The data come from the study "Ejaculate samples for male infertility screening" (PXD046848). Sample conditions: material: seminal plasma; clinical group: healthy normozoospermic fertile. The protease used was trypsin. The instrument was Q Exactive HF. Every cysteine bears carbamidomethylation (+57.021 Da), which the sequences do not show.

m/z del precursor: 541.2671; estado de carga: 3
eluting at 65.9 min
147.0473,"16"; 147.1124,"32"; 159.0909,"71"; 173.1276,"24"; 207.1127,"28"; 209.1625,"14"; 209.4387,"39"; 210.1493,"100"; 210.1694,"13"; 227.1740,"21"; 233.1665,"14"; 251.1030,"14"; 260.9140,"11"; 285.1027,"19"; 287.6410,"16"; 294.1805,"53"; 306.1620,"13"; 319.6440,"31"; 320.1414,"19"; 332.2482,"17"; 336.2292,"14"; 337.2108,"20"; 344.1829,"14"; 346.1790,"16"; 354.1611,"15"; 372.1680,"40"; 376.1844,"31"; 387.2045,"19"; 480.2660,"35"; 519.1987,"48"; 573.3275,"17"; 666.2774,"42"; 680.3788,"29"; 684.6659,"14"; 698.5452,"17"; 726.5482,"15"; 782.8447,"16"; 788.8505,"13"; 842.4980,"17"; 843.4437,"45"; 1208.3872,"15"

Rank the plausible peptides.
#1 SFHM[Oxidation]FIYSLWFK	99%

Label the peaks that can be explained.
159.0909 (immonium W), 294.1805 (y2), 519.1987 (b4), 843.4437 (y6), 666.2774 (b5), 372.1680 (b3), 480.2660 (y3), 147.1124 (y1), 680.3788 (y5), 207.1127 (a2), 285.1027 (internal HM[Oxidation]), 387.2045 (internal SLW), 354.1611 (b3-H2O), 251.1030 (b4-H2O^2)

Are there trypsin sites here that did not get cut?
No missed sites.

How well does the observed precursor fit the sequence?
Error -0.3 ppm vs. calculated m/z 541.2672.

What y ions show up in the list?
y1, y2, y3, y5 and y6.

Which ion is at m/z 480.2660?
The signal at m/z 480.2660 is annotated y3: the last 3 residues (WFK), charge 1+.